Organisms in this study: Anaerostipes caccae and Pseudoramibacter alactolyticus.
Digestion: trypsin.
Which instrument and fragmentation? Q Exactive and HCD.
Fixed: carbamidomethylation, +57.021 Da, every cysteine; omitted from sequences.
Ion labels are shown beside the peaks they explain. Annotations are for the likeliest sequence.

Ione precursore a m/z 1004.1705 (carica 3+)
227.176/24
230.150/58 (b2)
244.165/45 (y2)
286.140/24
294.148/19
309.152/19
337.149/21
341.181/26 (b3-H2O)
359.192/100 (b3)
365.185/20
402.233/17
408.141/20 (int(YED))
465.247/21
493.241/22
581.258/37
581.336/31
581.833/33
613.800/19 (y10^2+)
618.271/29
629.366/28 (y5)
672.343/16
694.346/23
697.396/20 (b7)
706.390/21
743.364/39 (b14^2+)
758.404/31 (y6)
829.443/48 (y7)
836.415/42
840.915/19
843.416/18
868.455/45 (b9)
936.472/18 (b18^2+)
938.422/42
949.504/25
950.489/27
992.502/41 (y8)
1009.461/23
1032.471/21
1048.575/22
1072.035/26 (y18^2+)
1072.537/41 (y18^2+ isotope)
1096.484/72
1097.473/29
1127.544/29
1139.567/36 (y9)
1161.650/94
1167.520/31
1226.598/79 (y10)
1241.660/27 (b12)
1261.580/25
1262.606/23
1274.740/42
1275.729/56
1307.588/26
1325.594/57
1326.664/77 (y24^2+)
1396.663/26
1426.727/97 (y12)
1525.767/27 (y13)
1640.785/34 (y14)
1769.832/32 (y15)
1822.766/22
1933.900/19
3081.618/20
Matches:
#1 TKEPGALGNPLYEDVVTSFYAEKEQPK	0.98
Modified residues: none
Molecular formula: C136H208N32O45
Calculated monoisotopic mass: 3009.4971 Da
Mass error: -2.5 ppm
Explained intensity: 46%
Organism: Pseudoramibacter alactolyticus
Precursor neutral mass: 3009.490 Da
Residues whose order the peaks leave open: T1-K2, P4-L7, G8-N9, P10-Y12, V16-T17, K23-Q25, P26-K27